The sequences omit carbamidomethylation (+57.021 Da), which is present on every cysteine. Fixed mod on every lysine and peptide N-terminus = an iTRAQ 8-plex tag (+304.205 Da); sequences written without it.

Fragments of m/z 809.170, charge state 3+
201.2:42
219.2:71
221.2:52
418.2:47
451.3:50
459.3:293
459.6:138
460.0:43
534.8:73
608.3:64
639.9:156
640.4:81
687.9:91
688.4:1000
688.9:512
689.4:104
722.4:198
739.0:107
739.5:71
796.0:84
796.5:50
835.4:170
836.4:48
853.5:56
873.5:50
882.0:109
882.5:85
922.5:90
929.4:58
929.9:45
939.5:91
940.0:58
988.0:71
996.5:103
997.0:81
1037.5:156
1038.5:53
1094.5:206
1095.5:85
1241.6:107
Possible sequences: {"RFP[+15.9949]IFLPRRSIRDK": "90%", "RFPIFLP[+15.9949]RRSIRDK": "10%"}
The fragments leave the site open.
Modified residues: oxidation on P3
Formula: C97[13C]14H185N33[15N]2O25
Calculated mass: 2424.4691 Da
Intensity explained: 22%
Peak assignments, assuming the first: b6+ (1094.5); y3+ (722.4); y4+ (835.4); y5+ (922.5); b6+ iso1 (1095.5); b10++ (796.0); b13++ (988.0); b2+ (608.3); y11++ (853.5); y1+ (451.3); y4+ iso1 (836.4)

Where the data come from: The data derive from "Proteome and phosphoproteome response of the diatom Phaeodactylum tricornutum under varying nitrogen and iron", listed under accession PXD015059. Sample: Phaeodactylum tricornutum. Sample details: material: cells; fraction: fraction 1. Analysis was carried out on LTQ Orbitrap Velos. MS2 resolution: low (0.5 m/z tolerance).